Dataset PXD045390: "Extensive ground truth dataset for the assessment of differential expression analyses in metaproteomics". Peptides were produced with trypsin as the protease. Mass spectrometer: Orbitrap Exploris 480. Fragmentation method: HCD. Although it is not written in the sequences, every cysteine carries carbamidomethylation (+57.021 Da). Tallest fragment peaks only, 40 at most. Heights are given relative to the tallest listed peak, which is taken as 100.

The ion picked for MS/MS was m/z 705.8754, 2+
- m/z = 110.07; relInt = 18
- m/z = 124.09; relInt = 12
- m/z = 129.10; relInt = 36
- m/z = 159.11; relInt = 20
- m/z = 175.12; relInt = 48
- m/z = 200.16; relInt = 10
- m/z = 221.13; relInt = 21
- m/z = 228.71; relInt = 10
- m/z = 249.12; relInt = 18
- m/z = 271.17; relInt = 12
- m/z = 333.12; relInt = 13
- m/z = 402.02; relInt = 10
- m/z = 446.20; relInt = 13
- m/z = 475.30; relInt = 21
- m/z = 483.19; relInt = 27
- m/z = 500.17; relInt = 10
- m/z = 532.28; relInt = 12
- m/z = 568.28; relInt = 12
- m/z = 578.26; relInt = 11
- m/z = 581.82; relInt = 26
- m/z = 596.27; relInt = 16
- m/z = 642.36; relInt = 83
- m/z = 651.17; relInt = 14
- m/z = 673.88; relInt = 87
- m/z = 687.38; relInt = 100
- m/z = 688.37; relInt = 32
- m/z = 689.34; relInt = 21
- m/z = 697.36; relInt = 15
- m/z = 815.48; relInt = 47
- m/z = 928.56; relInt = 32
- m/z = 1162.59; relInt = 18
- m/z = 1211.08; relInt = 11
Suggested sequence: TFSM(ox)IKPDATKR [99%]
Mods: oxidation on M4
Theoretical neutral mass: 1409.7337 Da
Matched intensity: 59%
Labelled peaks:
175.12	y1
475.30	y4
687.38	y6
815.48	y7
928.56	y8
581.82	y10(2+)
249.12	b2
483.19	b4
596.27	b5
532.28	b5-CH4SO
578.26	b5-H2O
221.13	a2
568.28	a5
673.88	prec-CH4SO(2+)
697.36	prec-NH3(2+)